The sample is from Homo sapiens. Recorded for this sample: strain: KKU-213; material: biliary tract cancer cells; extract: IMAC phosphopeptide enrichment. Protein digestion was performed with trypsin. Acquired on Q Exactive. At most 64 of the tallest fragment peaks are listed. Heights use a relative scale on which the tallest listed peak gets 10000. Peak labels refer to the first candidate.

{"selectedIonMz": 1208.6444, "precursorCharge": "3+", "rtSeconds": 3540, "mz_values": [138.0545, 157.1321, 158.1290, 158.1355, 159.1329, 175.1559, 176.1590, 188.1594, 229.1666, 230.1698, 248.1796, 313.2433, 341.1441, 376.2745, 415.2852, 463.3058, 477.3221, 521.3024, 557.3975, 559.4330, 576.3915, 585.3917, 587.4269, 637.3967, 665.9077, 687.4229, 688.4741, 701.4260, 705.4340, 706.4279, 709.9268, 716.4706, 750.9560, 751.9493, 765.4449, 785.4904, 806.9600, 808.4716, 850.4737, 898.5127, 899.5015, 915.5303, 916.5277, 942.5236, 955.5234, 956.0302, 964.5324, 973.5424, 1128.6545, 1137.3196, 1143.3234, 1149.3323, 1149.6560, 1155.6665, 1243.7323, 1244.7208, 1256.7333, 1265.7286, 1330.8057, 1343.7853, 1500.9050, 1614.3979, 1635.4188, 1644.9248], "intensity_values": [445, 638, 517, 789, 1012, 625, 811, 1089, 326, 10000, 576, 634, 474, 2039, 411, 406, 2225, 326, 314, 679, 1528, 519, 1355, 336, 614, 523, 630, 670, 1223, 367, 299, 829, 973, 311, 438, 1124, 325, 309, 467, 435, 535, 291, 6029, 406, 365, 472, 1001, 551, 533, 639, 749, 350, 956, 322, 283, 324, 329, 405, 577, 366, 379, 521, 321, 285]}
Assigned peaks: 376.27 is y1, 477.32 is y2, 576.39 is y3, 705.43 is y4, 916.53 is y6, 637.40 is y7²⁺, 1330.81 is y8, 665.91 is y8²⁺, 701.43 is y9²⁺, 1500.91 is y10, 750.96 is y10²⁺, 808.47 is y11²⁺, 587.43 is b1, 716.47 is b2, 687.42 is y4-H2O, 898.51 is y6-H2O, 899.50 is y6-NH3, 785.49 is b3-H3PO4, 765.44 is b7-H3PO4²⁺, 559.43 is a1, 688.47 is a2, 341.14 is int(PNE), 415.29 is int(GK(tmt)), 585.39 is int(VAGK(tmt)), 230.17 is cleaved tag
Peptide: (tmt)-K(tmt)ES(ph)K(tmt)EEETS(ph)IDVAGK(tmt)PNEVTK(tmt)
Confidence: 0.55
Lower-ranked matches: (tmt)-K(tmt)ES(ph)K(tmt)EEET(ph)SIDVAGK(tmt)PNEVTK(tmt) (confidence 0.35); (tmt)-K(tmt)ESK(tmt)EEET(ph)S(ph)IDVAGK(tmt)PNEVTK(tmt) (confidence 0.10)
Localization is not certain.
Organism: Homo sapiens
Measured neutral mass: 3622.911 Da